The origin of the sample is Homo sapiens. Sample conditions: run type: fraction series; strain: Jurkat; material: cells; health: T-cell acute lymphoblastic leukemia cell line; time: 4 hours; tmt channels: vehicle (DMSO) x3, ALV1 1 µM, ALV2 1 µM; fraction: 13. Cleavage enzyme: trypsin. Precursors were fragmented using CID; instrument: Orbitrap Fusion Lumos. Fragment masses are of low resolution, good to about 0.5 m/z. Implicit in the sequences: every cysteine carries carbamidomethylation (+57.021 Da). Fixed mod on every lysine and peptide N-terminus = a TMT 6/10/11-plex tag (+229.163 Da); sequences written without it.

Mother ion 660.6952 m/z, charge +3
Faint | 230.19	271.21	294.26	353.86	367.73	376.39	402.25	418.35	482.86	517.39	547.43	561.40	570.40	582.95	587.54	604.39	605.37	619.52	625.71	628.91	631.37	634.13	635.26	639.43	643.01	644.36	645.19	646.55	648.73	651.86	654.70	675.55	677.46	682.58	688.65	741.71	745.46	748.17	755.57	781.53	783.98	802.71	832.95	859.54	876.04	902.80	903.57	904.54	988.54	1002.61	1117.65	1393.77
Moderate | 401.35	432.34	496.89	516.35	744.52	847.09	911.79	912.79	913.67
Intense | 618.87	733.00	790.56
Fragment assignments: b9++ 790.56, b6++ 618.87, b8++ 733.00, y3 401.35, b10++ 847.09, y4 516.35, y6 744.52, b3++ 432.34, b4++ 496.89, b5++ 561.40, b11++ 903.57, y8 988.54, b7++ 675.55, y7 859.54, y9 1117.65, b9-H2O++ 781.53, y5 631.37, y11 1393.77, y6 M+1 745.46, y4 M+1 517.39, y3 M+1 402.25
Candidates, best first:
1. KFEEEDLDDILR, probability 99%
Modifications: only the fixed ones
Theoretical neutral mass: 1979.0617 Da
Error: +1.0 ppm
Bonds covered: 10 of 11
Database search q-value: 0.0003
Protein match: Probable JmjC domain-containing histone demethylation protein 2C (JMJD1C, Q15652)
Protein positions: 2366-2377
Organism: Homo sapiens
Neutral mass: 1979.064 Da
Residues the ladder does not order: F2-E3